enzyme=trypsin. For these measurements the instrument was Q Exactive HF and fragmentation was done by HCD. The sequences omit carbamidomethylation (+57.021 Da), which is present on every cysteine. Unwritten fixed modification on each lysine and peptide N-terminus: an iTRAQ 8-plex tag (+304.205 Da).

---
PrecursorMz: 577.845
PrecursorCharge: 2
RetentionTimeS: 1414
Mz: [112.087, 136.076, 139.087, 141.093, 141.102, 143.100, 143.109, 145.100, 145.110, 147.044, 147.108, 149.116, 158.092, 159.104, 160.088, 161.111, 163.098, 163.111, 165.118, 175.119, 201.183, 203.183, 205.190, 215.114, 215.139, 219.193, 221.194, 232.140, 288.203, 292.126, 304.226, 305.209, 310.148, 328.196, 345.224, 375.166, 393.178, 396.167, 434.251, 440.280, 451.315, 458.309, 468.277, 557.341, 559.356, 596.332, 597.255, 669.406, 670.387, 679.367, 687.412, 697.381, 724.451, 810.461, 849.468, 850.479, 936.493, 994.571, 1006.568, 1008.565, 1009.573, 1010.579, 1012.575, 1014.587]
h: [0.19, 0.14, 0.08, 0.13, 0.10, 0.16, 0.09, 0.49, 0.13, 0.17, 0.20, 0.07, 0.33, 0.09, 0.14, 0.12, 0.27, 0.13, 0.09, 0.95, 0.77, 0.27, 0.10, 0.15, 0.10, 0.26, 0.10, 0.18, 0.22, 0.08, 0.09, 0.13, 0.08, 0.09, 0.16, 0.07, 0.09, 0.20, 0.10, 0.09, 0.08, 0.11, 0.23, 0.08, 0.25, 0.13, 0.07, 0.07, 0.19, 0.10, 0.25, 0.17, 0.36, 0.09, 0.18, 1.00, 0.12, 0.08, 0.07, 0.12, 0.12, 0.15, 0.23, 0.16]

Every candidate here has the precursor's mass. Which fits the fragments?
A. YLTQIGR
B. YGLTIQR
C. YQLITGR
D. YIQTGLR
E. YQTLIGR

Best fit: E

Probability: 99%
Peak assignments: y1 (175.119), y1-NH3 (158.092), y6 (687.412), y5 (559.356), b1 (468.277), y6-NH3 (670.387), immonium R-NH3 (112.087), y2 (232.140), b3 (697.381), y3 (345.224), y2-NH3 (215.114), immonium Y (136.076), b2 (596.332), y4 (458.309), b3-H2O (679.367), a1 (440.280), b4 (810.461), y3-NH3 (328.196), y6-H2O (669.406)